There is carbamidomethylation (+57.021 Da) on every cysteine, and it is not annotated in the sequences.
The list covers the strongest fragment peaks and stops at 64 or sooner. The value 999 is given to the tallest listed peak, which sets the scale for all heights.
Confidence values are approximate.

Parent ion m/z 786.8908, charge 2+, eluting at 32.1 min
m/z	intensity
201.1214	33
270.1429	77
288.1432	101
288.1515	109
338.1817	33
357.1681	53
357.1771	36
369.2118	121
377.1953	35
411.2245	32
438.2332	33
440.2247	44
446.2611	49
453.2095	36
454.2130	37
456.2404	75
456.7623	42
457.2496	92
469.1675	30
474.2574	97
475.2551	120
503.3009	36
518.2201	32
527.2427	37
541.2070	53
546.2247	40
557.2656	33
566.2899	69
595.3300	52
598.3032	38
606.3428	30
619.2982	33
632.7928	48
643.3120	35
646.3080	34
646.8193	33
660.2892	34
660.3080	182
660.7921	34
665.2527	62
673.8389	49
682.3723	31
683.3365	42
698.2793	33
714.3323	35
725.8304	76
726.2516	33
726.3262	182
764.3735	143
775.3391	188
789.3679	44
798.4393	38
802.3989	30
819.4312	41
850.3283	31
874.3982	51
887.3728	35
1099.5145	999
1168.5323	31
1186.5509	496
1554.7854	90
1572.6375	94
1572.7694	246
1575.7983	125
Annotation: 377.1953: y3+ +MAR; 660.3080: y6+ +PAD; 775.3391: y7+ +D; 874.3982: y8+ +V; 1099.5145: y10+ +PQ; 1186.5509: y11+ +S; 643.3120: y12++ +V; 201.1214: b2+ +SL; 288.1515: b3+ +S; 474.2574: b5+ +VS; 798.4393: b8+ +PQV; 546.2247: y5-NH3+; 1168.5323: y11-H2O+; 270.1429: b3-H2O+; 369.2118: b4-H2O+; 456.2404: b5-H2O+; 446.2611: a5+; 1572.7694: prec+
Proposed peptides:
  SLSVSPQVDPADMAR (prob. 0.99)
Formula: C65H109N19O24S | Calculated mass: 1571.7614 Da | Precursor mass error: +3.6 ppm | Bond coverage: 8 of 14 | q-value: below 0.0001 | Protein match: Phosphatase (CCNA_00973, A0A0H3C6T6) | Residues: 10-24

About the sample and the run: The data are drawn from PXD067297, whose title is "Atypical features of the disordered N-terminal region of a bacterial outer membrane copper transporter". The sample derives from Caulobacter vibrioides NA1000. Experimental condition: strain: NA1000; medium: PYE. The proteins had been digested by trypsin. Instrument: timsTOF Pro.